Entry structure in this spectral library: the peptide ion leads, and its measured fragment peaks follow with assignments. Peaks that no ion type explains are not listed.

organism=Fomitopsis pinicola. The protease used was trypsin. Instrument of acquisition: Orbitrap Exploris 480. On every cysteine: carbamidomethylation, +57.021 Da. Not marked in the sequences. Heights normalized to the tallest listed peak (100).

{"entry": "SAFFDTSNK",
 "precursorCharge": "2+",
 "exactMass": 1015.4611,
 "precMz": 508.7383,
 "peak_list": [[120.0809, 100, "imm F"], [129.1026, 37, "y1-H2O"], [130.0865, 7, "y1-NH3"], [131.0816, 50, "a2"], [147.1128, 11, "y1"], [159.0770, 24, "b2"], [261.1558, 11, "y2"], [348.1917, 7, "y3"], [449.2368, 14, "y4"], [564.2646, 19, "y5"], [711.3290, 26, "y6"], [858.3997, 15, "y7"]]}
Conf.: firm, 99%

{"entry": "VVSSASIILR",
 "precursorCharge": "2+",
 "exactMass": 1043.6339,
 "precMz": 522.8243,
 "peak_list": [[158.0921, 5, "y1-NH3"], [171.1492, 74, "a2"], [175.1191, 45, "y1"], [199.1444, 25, "b2"], [288.2054, 3, "y2"], [401.2892, 5, "y3"], [601.4059, 11, "y5"], [672.4380, 11, "y6"], [759.4749, 13, "y7"], [828.5062, 3, "y8-H2O"], [846.5048, 100, "y8"], [945.5760, 7, "y9"]]}
Conf.: firm, 99%

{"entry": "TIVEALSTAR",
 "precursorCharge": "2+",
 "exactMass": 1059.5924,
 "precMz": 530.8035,
 "peak_list": [[158.0927, 8, "y1-NH3"], [175.1190, 40, "y1"], [187.1441, 100, "a2"], [215.1382, 42, "b2"], [246.1559, 38, "y2"], [434.2324, 10, "y4"], [547.3191, 9, "y5"], [618.3571, 28, "y6"], [747.3981, 47, "y7"], [846.4666, 66, "y8"]]}
Conf.: firm, 99%

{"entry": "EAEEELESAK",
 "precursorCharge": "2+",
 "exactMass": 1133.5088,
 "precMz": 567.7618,
 "peak_list": [[129.1023, 94, "y1-H2O"], [130.0862, 56, "y1-NH3"], [173.0926, 100, "a2"], [183.0764, 64, "b2-H2O"], [201.0850, 52, "b2"], [305.1810, 60, "y3"], [434.2252, 93, "y4"], [676.3536, 83, "y6"], [805.3994, 80, "y7"]]}
Conf.: firm, 99%

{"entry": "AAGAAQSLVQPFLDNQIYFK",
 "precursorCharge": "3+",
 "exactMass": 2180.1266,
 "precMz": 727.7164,
 "peak_list": [[120.0808, 83, "imm F"], [129.1021, 26, "y1-H2O"], [130.0862, 20, "y1-NH3"], [136.0759, 18, "imm Y"], [143.0824, 30, "b2"], [147.1135, 42, "y1"], [200.1033, 63, "b3"], [271.1404, 33, "b4"], [294.1808, 20, "y2"], [342.1775, 31, "b5"], [457.2422, 84, "y3"], [470.2287, 27, "b6"], [557.2629, 22, "b7"], [570.3296, 29, "y4"], [652.3409, 31, "b8-H2O"], [670.3468, 57, "b8"], [769.4108, 26, "b9"], [812.4304, 35, "y6"], [897.4727, 40, "b10"], [927.4604, 86, "y7"], [1040.5411, 74, "y8"], [1187.5935, 44, "y9"], [1267.6355, 26, "y10-NH3"], [1284.6479, 100, "y10"]]}
Conf.: firm, 99%